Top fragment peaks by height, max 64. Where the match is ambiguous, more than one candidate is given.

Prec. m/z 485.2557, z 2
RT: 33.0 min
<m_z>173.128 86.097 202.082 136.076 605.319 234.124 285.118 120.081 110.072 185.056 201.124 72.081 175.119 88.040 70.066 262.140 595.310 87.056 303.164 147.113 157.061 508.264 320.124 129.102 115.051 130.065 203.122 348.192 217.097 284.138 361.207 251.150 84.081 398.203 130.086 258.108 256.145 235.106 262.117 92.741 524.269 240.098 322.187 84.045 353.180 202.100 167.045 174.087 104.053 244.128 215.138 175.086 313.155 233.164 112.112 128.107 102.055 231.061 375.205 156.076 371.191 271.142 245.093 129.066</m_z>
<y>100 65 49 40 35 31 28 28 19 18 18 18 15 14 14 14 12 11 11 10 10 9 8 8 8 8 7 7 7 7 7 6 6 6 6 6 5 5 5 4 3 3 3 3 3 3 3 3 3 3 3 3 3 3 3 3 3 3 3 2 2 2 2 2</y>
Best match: NFLAYVDK (confidence 99%)
Molecular formula: C46H68N10O13 | Monoisotopic mass: 968.4967 Da | Mass error: +0.1 ppm | Share of listed intensity explained: 39% | Bonds covered: 6 of 7 | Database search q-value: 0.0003 | Order taken from the database: N1-F2
Peak annotations: 72.081 = imm. V | 84.081 = imm. K-NH3 | 86.097 = imm. L/I | 87.056 = a1 | 88.040 = imm. D | 120.081 = imm. F | 129.102 = y1-H2O | 130.086 = y1-NH3 | 136.076 = imm. Y | 147.113 = y1 | 234.124 = a2 | 244.128 = y2-H2O | 245.093 = b2-NH3 | 262.117 = b2 | 262.140 = y2 | 348.192 = internal LAY | 361.207 = y3 | 375.205 = b3 | 524.269 = y4 | 595.310 = y5

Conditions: Digestion of the proteins employed trypsin. Acquisition instrument: Q Exactive.